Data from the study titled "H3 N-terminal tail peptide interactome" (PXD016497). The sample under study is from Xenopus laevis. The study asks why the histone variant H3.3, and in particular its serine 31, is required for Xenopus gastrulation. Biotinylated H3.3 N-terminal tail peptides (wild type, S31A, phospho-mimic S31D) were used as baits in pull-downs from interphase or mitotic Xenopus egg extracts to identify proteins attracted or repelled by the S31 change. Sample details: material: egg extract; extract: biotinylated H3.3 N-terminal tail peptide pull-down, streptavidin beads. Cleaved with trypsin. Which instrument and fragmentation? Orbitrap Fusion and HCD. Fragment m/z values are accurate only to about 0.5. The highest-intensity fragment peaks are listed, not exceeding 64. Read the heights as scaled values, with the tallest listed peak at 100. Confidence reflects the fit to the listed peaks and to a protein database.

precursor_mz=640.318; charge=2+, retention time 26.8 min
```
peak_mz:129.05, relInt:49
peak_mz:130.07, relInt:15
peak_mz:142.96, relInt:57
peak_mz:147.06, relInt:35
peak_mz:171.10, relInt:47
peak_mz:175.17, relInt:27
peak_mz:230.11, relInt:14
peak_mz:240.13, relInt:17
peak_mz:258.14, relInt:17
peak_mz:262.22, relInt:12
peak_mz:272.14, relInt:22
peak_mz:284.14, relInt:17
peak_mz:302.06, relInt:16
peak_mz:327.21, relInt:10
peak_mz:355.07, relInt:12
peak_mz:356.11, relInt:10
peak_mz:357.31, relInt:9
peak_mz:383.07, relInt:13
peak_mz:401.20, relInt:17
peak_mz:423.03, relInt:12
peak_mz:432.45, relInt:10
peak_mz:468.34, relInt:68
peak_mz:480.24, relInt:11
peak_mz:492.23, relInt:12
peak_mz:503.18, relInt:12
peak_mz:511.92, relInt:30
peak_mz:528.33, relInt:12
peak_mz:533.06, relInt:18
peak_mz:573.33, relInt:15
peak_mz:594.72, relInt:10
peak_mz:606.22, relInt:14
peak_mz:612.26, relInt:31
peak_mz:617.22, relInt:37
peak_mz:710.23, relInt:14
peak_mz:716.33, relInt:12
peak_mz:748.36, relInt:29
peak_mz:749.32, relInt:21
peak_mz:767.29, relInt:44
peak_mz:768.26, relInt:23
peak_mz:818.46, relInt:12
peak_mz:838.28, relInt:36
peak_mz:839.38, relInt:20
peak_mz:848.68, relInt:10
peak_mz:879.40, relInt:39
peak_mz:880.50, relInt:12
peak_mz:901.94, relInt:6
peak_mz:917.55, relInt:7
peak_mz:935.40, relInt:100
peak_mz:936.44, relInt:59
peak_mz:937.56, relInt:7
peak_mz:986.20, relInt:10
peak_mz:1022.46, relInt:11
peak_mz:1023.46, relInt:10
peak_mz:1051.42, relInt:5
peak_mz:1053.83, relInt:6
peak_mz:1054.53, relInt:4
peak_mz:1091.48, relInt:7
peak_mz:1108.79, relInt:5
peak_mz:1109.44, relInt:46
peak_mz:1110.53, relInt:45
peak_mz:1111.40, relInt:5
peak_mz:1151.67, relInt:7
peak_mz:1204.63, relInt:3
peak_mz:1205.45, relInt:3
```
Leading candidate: AVSSPAGAFTESR
Conf.: 99%
Intensity explained: 51%
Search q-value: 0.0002
Neutral mass: 1278.621 Da
Order not shown by the fragments: A1-V2, A8-F9, T10-E11
Fragment matches: a(2) at 142.96, b(2) at 171.10, y(1) at 175.17, a(3) at 230.11, b(3)-H2O at 240.13, b(3) at 258.14, y(2) at 262.22, b(4)-H2O at 327.21, y(9)(2+) at 468.34, y(4) at 492.23, y(10)(2+) at 511.92, y(6) at 710.23, y(7) at 767.29, y(7) iso1 at 768.26, y(8) at 838.28, y(8) iso1 at 839.38, y(9)-H2O at 917.55, y(9) at 935.40, y(9) iso1 at 936.44, y(10) at 1022.46, y(11)-H2O at 1091.48, y(11) at 1109.44